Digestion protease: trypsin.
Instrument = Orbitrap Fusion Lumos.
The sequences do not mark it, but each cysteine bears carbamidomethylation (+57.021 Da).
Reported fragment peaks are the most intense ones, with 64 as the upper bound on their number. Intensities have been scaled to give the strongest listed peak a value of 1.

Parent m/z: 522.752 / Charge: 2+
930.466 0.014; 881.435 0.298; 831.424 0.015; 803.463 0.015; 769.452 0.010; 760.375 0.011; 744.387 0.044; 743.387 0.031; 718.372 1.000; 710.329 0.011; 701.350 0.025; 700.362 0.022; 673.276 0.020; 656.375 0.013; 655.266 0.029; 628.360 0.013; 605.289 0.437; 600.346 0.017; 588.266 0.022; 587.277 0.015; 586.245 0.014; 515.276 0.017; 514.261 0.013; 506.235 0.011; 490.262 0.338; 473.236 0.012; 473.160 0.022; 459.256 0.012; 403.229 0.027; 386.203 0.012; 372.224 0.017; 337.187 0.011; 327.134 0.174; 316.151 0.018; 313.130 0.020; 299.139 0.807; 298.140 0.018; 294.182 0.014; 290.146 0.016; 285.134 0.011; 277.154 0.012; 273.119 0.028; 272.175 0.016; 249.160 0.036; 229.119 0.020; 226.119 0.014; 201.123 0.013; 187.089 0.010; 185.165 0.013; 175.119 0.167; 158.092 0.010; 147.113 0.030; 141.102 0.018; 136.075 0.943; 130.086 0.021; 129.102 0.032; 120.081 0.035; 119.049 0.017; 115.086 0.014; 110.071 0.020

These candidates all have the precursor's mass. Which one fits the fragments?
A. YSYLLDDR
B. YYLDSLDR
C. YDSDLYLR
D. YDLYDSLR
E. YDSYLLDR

B: YYLDSLDR. How many b and y ions match? 3 for A, 8 for B, 2 for C, 3 for D and 4 for E.

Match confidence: confident
Annotated peaks: 175.119 y1 | 290.146 y2 | 403.229 y3 | 490.262 y4 | 605.289 y5 | 718.372 y6 | 881.435 y7 | 327.134 b2 | 158.092 y1-NH3 | 273.119 y2-NH3 | 386.203 y3-NH3 | 473.236 y4-NH3 | 587.277 y5-H2O | 588.266 y5-NH3 | 700.362 y6-H2O | 701.350 y6-NH3 | 299.139 a2 | 201.123 int(SL) | 229.119 int(LD) | 249.160 int(YL-CO) | 277.154 int(YL) | 298.140 int(LDS-H2O) | 316.151 int(LDS) | 136.075 Imm-Y